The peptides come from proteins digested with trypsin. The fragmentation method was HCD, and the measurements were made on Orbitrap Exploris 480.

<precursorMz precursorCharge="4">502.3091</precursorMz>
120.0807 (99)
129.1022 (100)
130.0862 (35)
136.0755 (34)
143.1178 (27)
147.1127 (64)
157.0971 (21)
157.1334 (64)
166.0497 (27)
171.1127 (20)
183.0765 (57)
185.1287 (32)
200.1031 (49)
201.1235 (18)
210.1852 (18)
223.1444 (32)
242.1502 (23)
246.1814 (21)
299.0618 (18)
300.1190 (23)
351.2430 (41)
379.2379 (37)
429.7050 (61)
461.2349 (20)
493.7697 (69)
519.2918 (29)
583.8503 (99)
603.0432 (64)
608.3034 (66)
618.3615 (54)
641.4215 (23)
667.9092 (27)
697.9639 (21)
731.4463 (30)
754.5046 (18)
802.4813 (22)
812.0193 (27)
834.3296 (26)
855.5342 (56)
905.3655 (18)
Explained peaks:
y1 147.1127
y2 246.1814
y11²⁺ 641.4215
y12²⁺ 697.9639
y13²⁺ 754.5046
y14²⁺ 812.0193
y15²⁺ 855.5342
y16³⁺ 603.0432
b2 200.1031
y1-H2O 129.1022
y1-NH3 130.0862
b2-NH3 183.0765
int. PSD 300.1190
Suggested sequence: AQPSDLLKRIQGLLVQVK
Confidence: good
Lower-ranked matches: none found
PTMs: none | Elemental formula: C90H160N26O25 | Monoisotopic mass: 2005.2048 Da | Cleavages seen: 8 of 17 | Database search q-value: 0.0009
Looks chimeric with: AIGVPPGLAIVAFGPK, 3+, precursor 502.97. Ions: b2 185.1287, b3 242.1502, y5 519.2918, y6 618.3615, y7 731.4463, y8 802.4813